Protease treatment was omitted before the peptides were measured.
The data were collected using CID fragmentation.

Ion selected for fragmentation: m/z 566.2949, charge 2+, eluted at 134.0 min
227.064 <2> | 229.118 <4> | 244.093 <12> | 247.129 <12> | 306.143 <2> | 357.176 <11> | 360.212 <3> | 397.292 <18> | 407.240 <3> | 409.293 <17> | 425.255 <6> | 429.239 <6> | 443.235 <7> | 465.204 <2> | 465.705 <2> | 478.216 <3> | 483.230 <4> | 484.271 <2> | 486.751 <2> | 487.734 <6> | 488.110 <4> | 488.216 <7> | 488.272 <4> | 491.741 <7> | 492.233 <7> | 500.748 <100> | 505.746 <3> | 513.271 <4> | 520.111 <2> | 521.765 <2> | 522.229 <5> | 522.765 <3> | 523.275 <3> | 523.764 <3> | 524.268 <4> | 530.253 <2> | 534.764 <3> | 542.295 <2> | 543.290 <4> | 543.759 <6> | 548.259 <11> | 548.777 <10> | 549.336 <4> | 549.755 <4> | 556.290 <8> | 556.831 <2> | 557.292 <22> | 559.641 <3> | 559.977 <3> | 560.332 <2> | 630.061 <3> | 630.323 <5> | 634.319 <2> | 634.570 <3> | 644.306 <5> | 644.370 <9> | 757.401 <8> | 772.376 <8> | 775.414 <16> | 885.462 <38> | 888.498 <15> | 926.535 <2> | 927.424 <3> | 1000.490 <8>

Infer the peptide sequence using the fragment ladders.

Precursor at m/z 566.2949 and 2+, hence neutral mass 1130.575 Da.

y-ion ladder, read starting at the C-terminus, from H2O plus a proton (19.018):
y2 247.129: +228.111 = a gap consistent with D + L/I, or E + V, or M + P
y3 360.212: +113.083 = L/I
y4 488.272: +128.060 = Q
y5 644.370: +156.098 = R
y6 775.414: +131.044 = M
y7 888.498: +113.084 = L/I
Gap between the last y ion and the whole peptide (MH+): 243.08 = a gap consistent with D + Q, or E + N, or G + W

b ladder (N-terminus first), start = proton (1.007):
b2 244.093: +243.086 = a gap consistent with D + Q, or E + N, or G + W
b3 357.176: +113.083 = L/I
b4 488.216: +131.040 = M
b6 772.376: +284.160 = a gap consistent with Q + R
b7 885.462: +113.086 = L/I
b8 1000.490: +115.028 = D
Taking water and the last b ion from MH+ leaves 113.08 = L/I

These singly charged ions give only part of the sequence: <243.086>LMRQLDL. Each L may be isoleucine.

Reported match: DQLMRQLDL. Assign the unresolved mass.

DQ weighs 243.086, for the gap of 243.086.
Total: 1130.575 Da calculated, 1130.575 Da from the precursor.

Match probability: 99%
Peak identities: 500.75: b8++, 885.46: b7, 557.29: parent-H2O++, 775.41: y6, 888.50: y7, 247.13: y2, 244.09: b2, 357.18: b3, 644.37: y5, 1000.49: b8, 772.38: b6, 757.40: y6-H2O, 492.23: b8-NH3++, 443.24: b7++, 488.22: b4, 491.74: b8-H2O++, 229.12: y2-H2O, 488.27: y4, 360.21: y3, 227.06: b2-NH3